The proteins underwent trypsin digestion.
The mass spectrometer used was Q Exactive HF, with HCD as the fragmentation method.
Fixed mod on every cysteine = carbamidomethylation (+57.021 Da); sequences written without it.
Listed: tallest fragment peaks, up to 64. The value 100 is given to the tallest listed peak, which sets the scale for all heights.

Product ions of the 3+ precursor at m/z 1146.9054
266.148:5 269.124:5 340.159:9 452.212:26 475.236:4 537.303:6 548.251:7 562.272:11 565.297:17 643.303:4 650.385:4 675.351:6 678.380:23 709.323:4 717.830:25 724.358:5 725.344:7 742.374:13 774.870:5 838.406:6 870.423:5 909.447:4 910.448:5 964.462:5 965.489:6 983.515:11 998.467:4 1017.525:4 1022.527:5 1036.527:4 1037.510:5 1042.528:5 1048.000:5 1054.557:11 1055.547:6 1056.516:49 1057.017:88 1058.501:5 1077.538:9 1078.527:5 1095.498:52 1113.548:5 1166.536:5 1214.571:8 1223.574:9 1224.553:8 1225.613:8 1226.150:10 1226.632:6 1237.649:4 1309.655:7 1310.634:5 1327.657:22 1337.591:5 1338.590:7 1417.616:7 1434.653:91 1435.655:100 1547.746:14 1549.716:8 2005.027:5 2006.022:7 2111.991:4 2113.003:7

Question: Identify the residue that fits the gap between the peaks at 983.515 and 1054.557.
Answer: The gap comes to 71.042. The residue that fits is alanine (A), residue mass 71.037.

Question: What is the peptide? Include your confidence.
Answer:
1. SAQLGDAVQLACLPPAGEILPNGAPCYISGWGR (confidence 99%)

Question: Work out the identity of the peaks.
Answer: 266.148 is int. PPA, 269.124 is b3-H2O, 340.159 is int. PNGA, 452.212 is int. PPAGE, 475.236 is y4, 548.251 is y9++, 562.272 is y5, 565.297 is int. PPAGEI, 643.303 is b7, 675.351 is y6, 709.323 is y13-NH3++, 717.830 is y13++, 724.358 is b8-H2O, 725.344 is b8-NH3, 742.374 is b8, 838.406 is y7, 870.423 is b9, 965.489 is b10-H2O, 983.515 is b10, 998.467 is y8, 1036.527 is b11-H2O, 1037.510 is b11-NH3, 1048.000 is y20-NH3++, 1054.557 is b11, 1056.516 is y20++, 1057.017 is y20++ isotope, 1095.498 is y9, 1166.536 is y10, 1214.571 is b12, 1223.574 is y11, 1309.655 is b13-H2O, 1310.634 is b13-NH3, 1327.657 is b13, 1337.591 is y12, 1338.590 is y12 isotope, 1417.616 is y13-NH3, 1434.653 is y13, 1435.655 is y13 isotope, 1547.746 is y14, 2005.027 is b20, 2006.022 is b20 isotope, 2111.991 is y20, 2113.003 is y20 isotope

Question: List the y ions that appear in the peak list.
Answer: y4, y5, y6, y7, y8, y9, y10, y11, y12, y13, y14 and y20.